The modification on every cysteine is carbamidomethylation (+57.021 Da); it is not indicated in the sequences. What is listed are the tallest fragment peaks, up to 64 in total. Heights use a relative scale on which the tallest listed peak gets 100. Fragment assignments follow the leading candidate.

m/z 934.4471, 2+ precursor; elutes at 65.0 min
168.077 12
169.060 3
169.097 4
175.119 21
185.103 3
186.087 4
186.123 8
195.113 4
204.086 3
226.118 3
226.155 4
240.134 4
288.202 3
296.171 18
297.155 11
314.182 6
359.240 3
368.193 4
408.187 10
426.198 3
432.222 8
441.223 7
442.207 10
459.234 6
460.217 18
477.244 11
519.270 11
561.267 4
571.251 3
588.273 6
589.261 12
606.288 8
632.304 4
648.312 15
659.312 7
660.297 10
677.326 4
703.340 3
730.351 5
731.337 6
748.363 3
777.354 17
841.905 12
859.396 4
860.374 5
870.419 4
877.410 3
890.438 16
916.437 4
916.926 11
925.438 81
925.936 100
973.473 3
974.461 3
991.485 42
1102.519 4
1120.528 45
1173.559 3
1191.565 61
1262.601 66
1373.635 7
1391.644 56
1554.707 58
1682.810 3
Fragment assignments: precursor-NH3 2+ = 925.936, precursor-H2O 2+ = 925.438, y11 = 1262.601, y10 = 1191.565, y13 = 1554.707, y12 = 1391.644, y9 = 1120.528, y8 = 991.485, y1 = 175.119, b3-H2O = 296.171, b4-NH3 = 460.217, y6 = 777.354, y7 = 890.438, y5 = 648.312, y14 2+ = 841.905, b5-NH3 = 589.261, b2-H2O = 168.077, y4 = 519.270, b3-NH3 = 297.155, b4 = 477.244, b6-NH3 = 660.297, b5 = 606.288, GK internal = 186.123, b6-H2O = 659.312, y12-H2O = 1373.635, b4-H2O = 459.234, b5-H2O = 588.273, b7-NH3 = 731.337, b3 = 314.182, b8-NH3 = 860.374, b7-H2O = 730.351, y9-H2O = 1102.519, b6 = 677.326, b8-H2O = 859.396, y15 2+ = 870.419, b2 = 186.087, y2 = 288.202, y8-H2O = 973.473, b7 = 748.363, y14 = 1682.810, y3 = 359.240, b8 = 877.410, y10-H2O = 1173.559, b2-NH3 = 169.060, y8-NH3 = 974.461
Proposed peptide: QGKYEAAETLEECALR (confidence 99%)
PTMs: only the fixed ones
Theoretical neutral mass: 1866.8782 Da
Precursor mass error: +0.8 ppm
Explained intensity: 90%
Protein: Kinesin light chain (P46825)
Measured neutral mass: 1866.880 Da

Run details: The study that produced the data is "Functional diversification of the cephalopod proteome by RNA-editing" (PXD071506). Organisms in this study: Homo sapiens and Doryteuthis pealeii. The enzyme used for digestion was trypsin. Instrument: Orbitrap Exploris 480; fragmentation: HCD.